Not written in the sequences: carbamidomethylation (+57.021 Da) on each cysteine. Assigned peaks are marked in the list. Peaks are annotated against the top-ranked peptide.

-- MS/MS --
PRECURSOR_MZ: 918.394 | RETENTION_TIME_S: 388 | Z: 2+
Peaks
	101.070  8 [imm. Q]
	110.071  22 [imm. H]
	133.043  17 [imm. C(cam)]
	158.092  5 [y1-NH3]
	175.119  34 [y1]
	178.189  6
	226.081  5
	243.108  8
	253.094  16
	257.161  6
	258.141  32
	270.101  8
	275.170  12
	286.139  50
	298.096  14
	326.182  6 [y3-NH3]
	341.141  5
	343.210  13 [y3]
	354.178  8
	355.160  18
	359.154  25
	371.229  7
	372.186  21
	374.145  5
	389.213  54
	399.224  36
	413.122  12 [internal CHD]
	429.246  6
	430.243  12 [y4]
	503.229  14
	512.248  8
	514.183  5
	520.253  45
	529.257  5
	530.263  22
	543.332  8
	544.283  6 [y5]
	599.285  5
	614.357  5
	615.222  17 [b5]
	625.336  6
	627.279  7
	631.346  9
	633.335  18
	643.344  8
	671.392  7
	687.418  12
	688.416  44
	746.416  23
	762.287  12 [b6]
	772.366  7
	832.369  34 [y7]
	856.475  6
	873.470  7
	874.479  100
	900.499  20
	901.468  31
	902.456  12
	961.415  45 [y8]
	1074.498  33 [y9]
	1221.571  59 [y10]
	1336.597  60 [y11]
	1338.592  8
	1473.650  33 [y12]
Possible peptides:
1) TTCHDFLECQNSPAR - 99%
Formula: C74H114N24O27S2 | Calculated monoisotopic mass: 1834.7727 Da | Backbone bonds with an ion: 10 of 14 | Order not shown by the fragments: T1-C3, C9-Q10, P13-A14

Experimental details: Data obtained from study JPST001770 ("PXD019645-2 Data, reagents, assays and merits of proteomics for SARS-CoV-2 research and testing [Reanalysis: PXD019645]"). Enzymatic digestion was performed using trypsin. Spectra were acquired on Orbitrap Fusion Lumos.